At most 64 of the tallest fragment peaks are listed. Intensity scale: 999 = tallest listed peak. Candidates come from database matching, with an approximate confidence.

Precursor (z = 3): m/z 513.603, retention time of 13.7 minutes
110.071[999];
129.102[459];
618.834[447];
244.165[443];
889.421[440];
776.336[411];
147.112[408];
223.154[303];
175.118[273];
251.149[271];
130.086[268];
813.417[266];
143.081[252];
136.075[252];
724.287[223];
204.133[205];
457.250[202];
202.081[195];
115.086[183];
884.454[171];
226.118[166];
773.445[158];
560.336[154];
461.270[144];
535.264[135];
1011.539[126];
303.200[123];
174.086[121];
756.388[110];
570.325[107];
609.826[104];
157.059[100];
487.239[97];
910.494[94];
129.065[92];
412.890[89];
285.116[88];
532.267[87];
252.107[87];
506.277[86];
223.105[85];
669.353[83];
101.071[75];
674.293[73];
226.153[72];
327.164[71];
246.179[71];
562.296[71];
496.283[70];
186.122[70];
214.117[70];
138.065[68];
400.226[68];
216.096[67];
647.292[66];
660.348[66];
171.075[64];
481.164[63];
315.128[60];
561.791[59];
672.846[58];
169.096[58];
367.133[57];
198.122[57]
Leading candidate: NSTPQTHNVVNTVK (confident)
Modified residues: none
Molecular formula: C64H107N21O23
Explained intensity: 42%
Order taken from the database: N1-S2, P4-Q5, N8-V9, N11-T12
Ion assignments:
110.071[999] imm. H;
129.102[459] y1-18;
618.834[447] y11^2;
244.165[443] unassigned;
889.421[440] unassigned;
776.336[411] unassigned;
147.112[408] y1;
223.154[303] unassigned;
175.118[273] unassigned;
251.149[271] unassigned;
130.086[268] y1-17;
813.417[266] unassigned;
143.081[252] unassigned;
136.075[252] unassigned;
724.287[223] unassigned;
204.133[205] unassigned;
457.250[202] unassigned;
202.081[195] b2;
115.086[183] unassigned;
884.454[171] unassigned;
226.118[166] unassigned;
773.445[158] y7;
560.336[154] y5;
461.270[144] y4;
535.264[135] unassigned;
1011.539[126] y9;
303.200[123] unassigned;
174.086[121] a2;
756.388[110] unassigned;
570.325[107] unassigned;
609.826[104] y11-18^2;
157.059[100] unassigned;
487.239[97] unassigned;
910.494[94] y8;
129.065[92] unassigned;
412.890[89] y11^3;
285.116[88] b3-18;
532.267[87] unassigned;
252.107[87] unassigned;
506.277[86] y9^2;
223.105[85] unassigned;
669.353[83] y12^2;
101.071[75] imm. Q;
674.293[73] unassigned;
226.153[72] unassigned;
327.164[71] int(TPQ);
246.179[71] y2;
562.296[71] y10-17^2+i;
496.283[70] unassigned;
186.122[70] unassigned;
214.117[70] unassigned;
138.065[68] unassigned;
400.226[68] unassigned;
216.096[67] unassigned;
647.292[66] unassigned;
660.348[66] y12-18^2;
171.075[64] unassigned;
481.164[63] unassigned;
315.128[60] unassigned;
561.791[59] y10-17^2;
672.846[58] unassigned;
169.096[58] unassigned;
367.133[57] unassigned;
198.122[57] unassigned

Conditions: Origin (species): Actinia fragacea. The protease here was trypsin. MS used: Q Exactive HF.